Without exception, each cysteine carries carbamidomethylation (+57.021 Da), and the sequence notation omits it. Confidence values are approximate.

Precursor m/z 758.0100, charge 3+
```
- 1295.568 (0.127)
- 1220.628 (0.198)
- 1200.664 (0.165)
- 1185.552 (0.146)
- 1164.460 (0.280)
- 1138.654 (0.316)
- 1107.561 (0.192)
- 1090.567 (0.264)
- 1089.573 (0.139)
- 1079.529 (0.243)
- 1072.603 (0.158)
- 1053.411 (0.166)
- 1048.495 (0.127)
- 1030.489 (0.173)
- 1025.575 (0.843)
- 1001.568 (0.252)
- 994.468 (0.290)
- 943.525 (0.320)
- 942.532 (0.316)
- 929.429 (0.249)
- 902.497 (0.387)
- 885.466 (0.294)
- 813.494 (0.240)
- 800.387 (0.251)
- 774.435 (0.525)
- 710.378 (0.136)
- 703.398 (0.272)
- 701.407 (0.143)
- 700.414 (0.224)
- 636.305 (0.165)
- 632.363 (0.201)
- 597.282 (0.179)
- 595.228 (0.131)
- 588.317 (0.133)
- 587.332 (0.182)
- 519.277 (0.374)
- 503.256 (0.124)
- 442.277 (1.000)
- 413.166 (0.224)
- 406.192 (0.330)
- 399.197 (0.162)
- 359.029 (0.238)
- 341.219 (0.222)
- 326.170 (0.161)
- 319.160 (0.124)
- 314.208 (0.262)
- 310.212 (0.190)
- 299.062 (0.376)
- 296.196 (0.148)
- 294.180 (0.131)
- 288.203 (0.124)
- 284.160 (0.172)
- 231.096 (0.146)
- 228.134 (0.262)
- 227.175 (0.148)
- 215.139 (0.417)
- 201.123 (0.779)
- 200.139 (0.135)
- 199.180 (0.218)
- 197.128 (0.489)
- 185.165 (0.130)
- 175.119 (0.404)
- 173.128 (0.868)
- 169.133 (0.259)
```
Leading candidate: EITEFMNLIQSSFHCCGAK, probability 60%
Annotated peaks:
201.12: y2-NH3
215.14: a2
1164.46: y10-NH3
1053.41: y9
326.17: b3-H2O
200.14: y2-H2O
595.23: y5

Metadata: The sample originates from Schistosoma mansoni. Recorded for this sample: material: male head; time: adult, 45 days after mouse infection; sex: male. Peptides were produced with trypsin as the protease.